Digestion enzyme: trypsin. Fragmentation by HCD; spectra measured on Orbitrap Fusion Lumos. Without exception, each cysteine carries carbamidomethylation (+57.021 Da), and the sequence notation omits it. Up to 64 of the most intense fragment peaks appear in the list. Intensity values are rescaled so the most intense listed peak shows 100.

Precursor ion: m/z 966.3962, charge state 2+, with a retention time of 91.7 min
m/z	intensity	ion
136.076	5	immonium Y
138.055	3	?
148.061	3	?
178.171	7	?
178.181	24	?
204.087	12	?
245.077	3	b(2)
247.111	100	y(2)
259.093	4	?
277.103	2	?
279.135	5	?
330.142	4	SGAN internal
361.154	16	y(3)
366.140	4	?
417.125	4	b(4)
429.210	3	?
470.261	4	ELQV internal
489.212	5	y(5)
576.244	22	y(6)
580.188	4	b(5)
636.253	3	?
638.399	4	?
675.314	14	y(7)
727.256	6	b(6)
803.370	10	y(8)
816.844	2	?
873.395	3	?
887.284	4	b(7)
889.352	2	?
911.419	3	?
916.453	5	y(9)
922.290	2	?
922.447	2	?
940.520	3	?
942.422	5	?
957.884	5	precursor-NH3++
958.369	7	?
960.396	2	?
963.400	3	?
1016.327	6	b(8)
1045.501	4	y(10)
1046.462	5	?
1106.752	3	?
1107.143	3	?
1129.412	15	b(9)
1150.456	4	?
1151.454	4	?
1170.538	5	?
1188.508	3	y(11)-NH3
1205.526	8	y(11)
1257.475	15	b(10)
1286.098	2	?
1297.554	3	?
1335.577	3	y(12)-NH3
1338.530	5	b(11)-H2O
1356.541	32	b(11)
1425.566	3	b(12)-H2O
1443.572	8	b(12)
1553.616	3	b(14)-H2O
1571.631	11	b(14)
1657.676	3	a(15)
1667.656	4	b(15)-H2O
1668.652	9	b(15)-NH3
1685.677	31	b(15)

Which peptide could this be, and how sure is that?
DEGDYFCELQVSGANPM (confidence 0.99)

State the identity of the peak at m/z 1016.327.
m/z 1016.327 is identified as b(8), representing the first 8 residues (DEGDYFCE), charge 1+.

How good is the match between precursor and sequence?
Theory gives m/z 966.3929; the error is then +3.4 ppm.